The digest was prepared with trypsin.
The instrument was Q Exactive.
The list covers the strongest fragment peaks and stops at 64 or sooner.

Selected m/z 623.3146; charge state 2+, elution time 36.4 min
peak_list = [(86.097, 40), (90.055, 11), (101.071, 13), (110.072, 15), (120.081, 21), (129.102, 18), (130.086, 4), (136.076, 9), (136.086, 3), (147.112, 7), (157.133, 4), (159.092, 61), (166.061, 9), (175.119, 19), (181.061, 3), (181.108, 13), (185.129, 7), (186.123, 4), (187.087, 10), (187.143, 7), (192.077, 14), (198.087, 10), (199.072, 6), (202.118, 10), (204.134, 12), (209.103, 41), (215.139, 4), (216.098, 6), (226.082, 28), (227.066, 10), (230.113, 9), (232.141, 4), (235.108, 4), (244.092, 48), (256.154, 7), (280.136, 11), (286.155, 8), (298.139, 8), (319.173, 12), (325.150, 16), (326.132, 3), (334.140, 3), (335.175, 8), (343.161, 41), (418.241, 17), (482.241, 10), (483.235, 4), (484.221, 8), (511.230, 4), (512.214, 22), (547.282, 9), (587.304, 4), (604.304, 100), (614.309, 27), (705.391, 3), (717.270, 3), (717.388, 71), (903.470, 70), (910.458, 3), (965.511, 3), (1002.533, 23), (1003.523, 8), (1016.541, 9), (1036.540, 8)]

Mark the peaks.
175.119  y1 +R
232.141  y2 +G
319.173  y3 +S
418.241  y4 +V
547.282  y5 +E
604.304  y6 +G
717.388  y7 +L
903.470  y8 +W
1002.533  y9 +V
244.092  b2 +QD
343.161  b3 +V
226.082  b2-H2O
227.066  b2-NH3
325.150  b3-H2O
326.132  b3-NH3
511.230  b4-H2O
512.214  b4-NH3
101.071  a1
216.098  a2
614.309  p-H2O(2+)
286.155  int. VW
86.097  immonium L/I
159.092  immonium W

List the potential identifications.
QDVWLGEVSGR
Confidence: 99%
Next best: none close

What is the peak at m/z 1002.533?
m/z 1002.533 is due to y9, that is, the last 9 residues (VWLGEVSGR), charge 1+.

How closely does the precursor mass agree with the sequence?
The expected m/z is 623.3148, making the error -0.2 ppm.

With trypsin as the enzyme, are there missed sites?
It has none.